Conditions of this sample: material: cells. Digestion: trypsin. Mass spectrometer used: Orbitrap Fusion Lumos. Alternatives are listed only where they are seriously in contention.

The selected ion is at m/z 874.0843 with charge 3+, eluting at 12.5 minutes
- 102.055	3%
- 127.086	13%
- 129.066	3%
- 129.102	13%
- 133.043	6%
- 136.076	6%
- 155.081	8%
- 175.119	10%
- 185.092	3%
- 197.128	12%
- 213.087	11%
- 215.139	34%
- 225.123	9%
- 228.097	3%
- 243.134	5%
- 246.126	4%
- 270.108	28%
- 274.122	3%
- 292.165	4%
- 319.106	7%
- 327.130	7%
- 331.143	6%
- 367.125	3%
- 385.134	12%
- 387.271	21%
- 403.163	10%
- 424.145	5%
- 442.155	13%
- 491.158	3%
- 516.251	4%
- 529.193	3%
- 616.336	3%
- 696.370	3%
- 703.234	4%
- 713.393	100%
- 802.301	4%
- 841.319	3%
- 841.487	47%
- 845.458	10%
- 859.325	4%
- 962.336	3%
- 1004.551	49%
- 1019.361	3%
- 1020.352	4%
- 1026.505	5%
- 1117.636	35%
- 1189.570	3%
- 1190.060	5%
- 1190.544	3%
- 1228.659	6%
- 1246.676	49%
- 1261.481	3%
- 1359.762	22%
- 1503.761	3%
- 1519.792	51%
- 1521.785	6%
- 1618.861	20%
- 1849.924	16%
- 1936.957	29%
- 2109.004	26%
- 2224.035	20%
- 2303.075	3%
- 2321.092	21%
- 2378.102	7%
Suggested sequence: EIGPDGDSC[Carbamidomethyl]AVC[Carbamidomethyl]IELYKPNDLVR
Assignment confidence: 0.99
Error: +0.1 ppm
Intensity explained: 88%
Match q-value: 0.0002
Peaks accounted for:
- 102.055	3% a1
- 127.086	13% int(GP-28)
- 129.066	3% n/a
- 129.102	13% n/a
- 133.043	6% imm C(cam)
- 136.076	6% imm Y
- 155.081	8% int(GP)
- 175.119	10% y1
- 185.092	3% int(PD-28)
- 197.128	12% n/a
- 213.087	11% int(PD)
- 215.139	34% a2
- 225.123	9% b2-18
- 228.097	3% n/a
- 243.134	5% b2
- 246.126	4% int(C[Carbamidomethyl]I-28)
- 270.108	28% int(GPD)
- 274.122	3% int(C[Carbamidomethyl]I)
- 292.165	4% int(YK)
- 319.106	7% int(SC[Carbamidomethyl]A)
- 327.130	7% int(PND)
- 331.143	6% int(C[Carbamidomethyl]AV)
- 367.125	3% n/a
- 385.134	12% int(PDGD)
- 387.271	21% y3
- 403.163	10% int(C[Carbamidomethyl]IE)
- 424.145	5% n/a
- 442.155	13% n/a
- 491.158	3% n/a
- 516.251	4% int(C[Carbamidomethyl]IEL)
- 529.193	3% n/a
- 616.336	3% y5
- 696.370	3% y6-17
- 703.234	4% n/a
- 713.393	100% y6
- 802.301	4% n/a
- 841.319	3% n/a
- 841.487	47% y7
- 845.458	10% y14^2
- 859.325	4% n/a
- 962.336	3% n/a
- 1004.551	49% y8
- 1019.361	3% n/a
- 1020.352	4% n/a
- 1026.505	5% y17^2
- 1117.636	35% y9
- 1189.570	3% n/a
- 1190.060	5% n/a
- 1190.544	3% n/a
- 1228.659	6% y10-18
- 1246.676	49% y10
- 1261.481	3% b12
- 1359.762	22% y11
- 1503.761	3% n/a
- 1519.792	51% y12
- 1521.785	6% n/a
- 1618.861	20% y13
- 1849.924	16% y15
- 1936.957	29% y16
- 2109.004	26% y18
- 2224.035	20% y19
- 2303.075	3% y20-18
- 2321.092	21% y20
- 2378.102	7% y21